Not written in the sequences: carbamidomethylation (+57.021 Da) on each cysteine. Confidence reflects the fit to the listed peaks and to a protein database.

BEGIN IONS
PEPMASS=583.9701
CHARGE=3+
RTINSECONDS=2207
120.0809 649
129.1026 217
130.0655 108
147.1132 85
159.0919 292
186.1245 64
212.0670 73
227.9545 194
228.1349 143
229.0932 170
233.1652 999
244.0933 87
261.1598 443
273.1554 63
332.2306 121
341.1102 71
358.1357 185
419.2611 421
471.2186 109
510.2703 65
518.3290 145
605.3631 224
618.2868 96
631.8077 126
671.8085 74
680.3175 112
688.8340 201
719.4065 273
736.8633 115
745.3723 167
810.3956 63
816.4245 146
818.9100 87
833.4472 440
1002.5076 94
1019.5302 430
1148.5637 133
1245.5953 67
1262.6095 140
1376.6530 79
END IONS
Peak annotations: [(120.0809, "Imm-F"), (129.1026, "y1-H2O"), (147.1132, "y1"), (159.0919, "Imm-W"), (186.1245, "int. GK"), (228.1349, "int. IN"), (229.0932, "int. NN"), (233.1652, "a2"), (244.0933, "int. NE"), (261.1598, "b2"), (273.1554, "int. SGK"), (332.2306, "y3"), (358.1357, "int. NNE"), (419.2611, "y4"), (471.2186, "int. INNE"), (510.2703, "y9^2"), (518.3290, "y5"), (605.3631, "y6"), (631.8077, "y11^2"), (680.3175, "y12-NH3^2"), (688.8340, "y12^2"), (719.4065, "y7"), (736.8633, "y13-NH3^2"), (745.3723, "y13^2"), (810.3956, "y14-NH3^2"), (816.4245, "y8-NH3"), (818.9100, "y14^2"), (833.4472, "y8"), (1002.5076, "y9-NH3"), (1019.5302, "y9"), (1148.5637, "y10"), (1245.5953, "y11-NH3"), (1262.6095, "y11"), (1376.6530, "y12")]
Ranking:
1) IFINNEWNNSVSGKK (confidence 99%)
Chemical formula: C78H120N22O24
Calculated monoisotopic mass: 1748.8846 Da
Error: +2.2 ppm
Bond coverage: 13 of 14
Observed mass: 1748.888 Da
Residues the ladder does not order: G13-K14

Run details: The study covers Mus musculus and Heterocephalus glaber. The sample: extract: in-gel tryptic digest. Cleaved with trypsin. Mass spectrometer: Orbitrap Exploris 480. Fragmentation method: HCD.